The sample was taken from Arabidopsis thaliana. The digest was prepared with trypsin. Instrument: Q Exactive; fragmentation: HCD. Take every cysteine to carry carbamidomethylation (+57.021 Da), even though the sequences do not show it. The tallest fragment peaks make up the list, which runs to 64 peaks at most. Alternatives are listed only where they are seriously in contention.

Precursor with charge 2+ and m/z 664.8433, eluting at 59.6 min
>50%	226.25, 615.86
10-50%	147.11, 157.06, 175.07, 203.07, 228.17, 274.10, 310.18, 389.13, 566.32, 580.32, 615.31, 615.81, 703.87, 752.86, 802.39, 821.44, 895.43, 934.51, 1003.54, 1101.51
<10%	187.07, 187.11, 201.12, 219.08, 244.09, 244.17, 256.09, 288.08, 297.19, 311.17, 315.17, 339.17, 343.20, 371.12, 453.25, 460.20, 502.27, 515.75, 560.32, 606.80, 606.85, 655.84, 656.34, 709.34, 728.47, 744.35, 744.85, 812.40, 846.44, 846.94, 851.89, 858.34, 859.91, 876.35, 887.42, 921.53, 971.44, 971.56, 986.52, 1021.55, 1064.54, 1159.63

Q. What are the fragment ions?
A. 147.11 (y_1+ +K), 310.18 (y_2+ +Y), 560.32 (y_4+ +HL), 821.44 (y_6+ +NF), 934.51 (y_7+ +I), 1101.51 (y_8+ +S(ph)), 615.31 (y_9++ +K), 228.17 (b_2+ +VK), 1003.54 (y_8-H3PO4+), 502.27 (y_8-H3PO4++), 566.32 (y_9-H3PO4++), 606.80 (y_9-NH3++), 297.19 (b_3-H3PO4+), 921.53 (b_8-H3PO4+), 615.86 (p-H3PO4++), 655.84 (p-H2O++), 656.34 (p-NH3++), 615.81 (y_9++ M+1)

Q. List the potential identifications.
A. VKS(ph)INFHLYK
Match probability: 0.99

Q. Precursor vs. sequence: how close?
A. The deviation from the calculated m/z of 664.8418 is +2.3 ppm.